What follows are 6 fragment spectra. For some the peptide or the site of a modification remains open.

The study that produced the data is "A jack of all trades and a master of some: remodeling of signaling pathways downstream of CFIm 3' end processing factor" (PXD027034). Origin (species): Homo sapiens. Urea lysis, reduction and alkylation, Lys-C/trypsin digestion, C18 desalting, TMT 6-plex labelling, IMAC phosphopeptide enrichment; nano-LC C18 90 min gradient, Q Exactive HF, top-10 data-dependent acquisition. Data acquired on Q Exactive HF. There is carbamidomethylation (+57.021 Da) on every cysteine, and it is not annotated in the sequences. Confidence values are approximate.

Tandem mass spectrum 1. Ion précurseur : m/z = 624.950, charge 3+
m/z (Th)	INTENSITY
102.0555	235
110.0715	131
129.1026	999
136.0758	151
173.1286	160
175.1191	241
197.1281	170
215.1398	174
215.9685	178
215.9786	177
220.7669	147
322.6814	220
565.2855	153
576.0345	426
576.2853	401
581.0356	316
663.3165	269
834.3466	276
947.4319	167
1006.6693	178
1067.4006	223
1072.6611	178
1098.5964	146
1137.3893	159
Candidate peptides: no reliable match

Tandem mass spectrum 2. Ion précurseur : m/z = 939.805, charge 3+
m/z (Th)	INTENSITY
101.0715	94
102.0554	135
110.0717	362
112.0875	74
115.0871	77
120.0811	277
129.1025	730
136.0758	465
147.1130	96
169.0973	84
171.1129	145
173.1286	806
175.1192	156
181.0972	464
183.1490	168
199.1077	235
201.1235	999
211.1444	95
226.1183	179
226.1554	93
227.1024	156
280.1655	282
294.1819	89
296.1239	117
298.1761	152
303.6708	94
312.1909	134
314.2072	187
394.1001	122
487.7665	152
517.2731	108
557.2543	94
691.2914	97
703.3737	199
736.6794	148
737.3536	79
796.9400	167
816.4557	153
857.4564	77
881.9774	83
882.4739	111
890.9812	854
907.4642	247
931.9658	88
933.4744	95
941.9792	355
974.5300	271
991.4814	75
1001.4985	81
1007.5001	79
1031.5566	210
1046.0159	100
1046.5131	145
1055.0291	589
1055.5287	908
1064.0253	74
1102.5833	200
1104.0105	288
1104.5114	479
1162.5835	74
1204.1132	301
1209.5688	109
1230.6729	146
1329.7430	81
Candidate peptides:
#1 TVLPTVPES(+79.97)PEEEVKASQLSVQQNK	very strong
Annotation:
101.0715 Imm-Q
102.0554 Imm-E
129.1025 y1-H2O
147.1130 y1
171.1129 PT-CO internal
173.1286 a2
181.0972 PT-H2O internal
183.1490 LP-CO internal
199.1077 PT internal
201.1235 b2
211.1444 LP internal
227.1024 PE internal
280.1655 PTV-H2O internal
294.1819 LPT-H2O internal
298.1761 PTV internal
312.1909 LPT internal
314.2072 b3
394.1001 PES(+79.97) internal
517.2731 y4
703.3737 y6
816.4557 y7
907.4642 y16^2
941.9792 y17-H3PO4^2
1001.4985 b18^2
1031.5566 y9
1046.5131 y18-H2O^2
1055.0291 y19-H3PO4^2
1055.5287 y19-H3PO4^2+i
1102.5833 y10
1104.0105 y19^2
1104.5114 y19^2+i
1230.6729 y11
1329.7430 y12

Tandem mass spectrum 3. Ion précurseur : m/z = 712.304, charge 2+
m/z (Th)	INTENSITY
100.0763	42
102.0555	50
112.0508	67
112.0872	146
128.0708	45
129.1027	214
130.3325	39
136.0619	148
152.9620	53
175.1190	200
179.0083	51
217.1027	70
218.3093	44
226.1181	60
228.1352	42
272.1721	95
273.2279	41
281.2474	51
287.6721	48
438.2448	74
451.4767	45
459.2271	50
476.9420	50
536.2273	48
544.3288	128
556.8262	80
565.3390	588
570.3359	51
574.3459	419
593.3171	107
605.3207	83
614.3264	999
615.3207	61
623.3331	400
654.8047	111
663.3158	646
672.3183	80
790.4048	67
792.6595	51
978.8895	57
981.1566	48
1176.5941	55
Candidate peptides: unassigned

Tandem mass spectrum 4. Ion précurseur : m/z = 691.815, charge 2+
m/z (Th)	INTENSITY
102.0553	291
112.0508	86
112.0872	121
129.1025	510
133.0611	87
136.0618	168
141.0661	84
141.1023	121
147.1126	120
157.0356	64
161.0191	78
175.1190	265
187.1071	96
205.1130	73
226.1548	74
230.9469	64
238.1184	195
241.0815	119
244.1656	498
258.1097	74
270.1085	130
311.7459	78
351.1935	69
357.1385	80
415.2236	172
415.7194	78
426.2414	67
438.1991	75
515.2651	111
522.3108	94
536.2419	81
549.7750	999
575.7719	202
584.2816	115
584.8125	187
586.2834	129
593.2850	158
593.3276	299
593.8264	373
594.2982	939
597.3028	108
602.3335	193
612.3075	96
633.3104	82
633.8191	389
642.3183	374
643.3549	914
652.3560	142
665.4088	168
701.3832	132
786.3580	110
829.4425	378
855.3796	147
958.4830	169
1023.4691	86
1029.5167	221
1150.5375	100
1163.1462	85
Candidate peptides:
#1 VSS(+79.97)AEGAAKEEPK	strong
Annotation:
102.0553 Imm-E
129.1025 y1-H2O
147.1126 y1
187.1071 b2
226.1548 y2-H2O
244.1656 y2
258.1097 AEG internal
351.1935 y6^2
415.2236 y8^2
415.7194 y8^2+i
515.2651 y10^2
549.7750 y11-H3PO4^2
593.2850 y12-H3PO4^2
701.3832 y6
829.4425 y8
958.4830 y9
1029.5167 y10

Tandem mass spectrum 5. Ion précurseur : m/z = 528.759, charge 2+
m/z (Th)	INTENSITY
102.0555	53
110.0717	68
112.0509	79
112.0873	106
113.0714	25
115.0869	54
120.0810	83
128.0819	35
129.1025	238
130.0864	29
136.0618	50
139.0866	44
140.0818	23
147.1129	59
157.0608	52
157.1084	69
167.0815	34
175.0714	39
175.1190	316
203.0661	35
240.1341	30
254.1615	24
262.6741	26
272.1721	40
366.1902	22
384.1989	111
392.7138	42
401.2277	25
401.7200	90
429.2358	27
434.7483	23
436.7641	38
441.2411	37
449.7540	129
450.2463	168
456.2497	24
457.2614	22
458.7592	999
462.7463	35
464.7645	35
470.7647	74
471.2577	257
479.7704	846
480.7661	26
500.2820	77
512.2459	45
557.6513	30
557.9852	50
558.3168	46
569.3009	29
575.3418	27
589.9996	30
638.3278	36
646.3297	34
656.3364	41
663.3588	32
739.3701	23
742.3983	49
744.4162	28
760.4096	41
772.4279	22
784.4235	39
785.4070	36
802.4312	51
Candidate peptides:
#1 RASS(+79.97)PFRR	moderate
#2 RAS(+79.97)SPFRR	very weak
Annotation for the leading candidate:
112.0873 Imm-R-NH3
120.0810 Imm-F
157.1084 y1-H2O
175.1190 y1
366.1902 y6-H3PO4^2
384.1989 b4-H3PO4
392.7138 b7-H3PO4^2
401.2277 PFR internal
401.7200 y7-H3PO4^2
479.7704 precursor-H3PO4^2
558.3168 y4-NH3
575.3418 y4
784.4235 b7-H3PO4
802.4312 y7-H3PO4

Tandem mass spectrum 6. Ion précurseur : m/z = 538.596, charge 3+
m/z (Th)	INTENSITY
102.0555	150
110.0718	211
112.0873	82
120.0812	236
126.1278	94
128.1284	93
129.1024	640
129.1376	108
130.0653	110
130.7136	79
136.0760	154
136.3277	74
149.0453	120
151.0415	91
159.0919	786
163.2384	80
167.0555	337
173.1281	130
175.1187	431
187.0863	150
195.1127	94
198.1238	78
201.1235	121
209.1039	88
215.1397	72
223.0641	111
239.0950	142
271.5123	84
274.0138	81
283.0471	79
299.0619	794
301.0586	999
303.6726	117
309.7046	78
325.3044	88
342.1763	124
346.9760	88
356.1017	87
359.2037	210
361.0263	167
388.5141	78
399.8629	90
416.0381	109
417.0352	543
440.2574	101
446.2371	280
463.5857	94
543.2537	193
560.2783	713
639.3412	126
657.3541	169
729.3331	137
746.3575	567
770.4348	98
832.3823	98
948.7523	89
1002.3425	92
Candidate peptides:
#1 LSKSS(+79.97)ATLWNSPSR	very weak
#2 LSKSSAT(+79.97)LWNSPSR	very weak
#3 LSKS(+79.97)SATLWNSPSR	very weak
#4 LS(+79.97)KSSATLWNSPSR	very weak
Annotation for the leading candidate:
112.0873 Imm-R-NH3
159.0919 Imm-W
173.1281 a2
175.1187 y1
201.1235 b2
342.1763 y3-NH3
359.2037 y3
446.2371 y4
543.2537 y5-NH3
560.2783 y5
657.3541 b7-H3PO4
729.3331 y6-NH3
746.3575 y6
770.4348 b8-H3PO4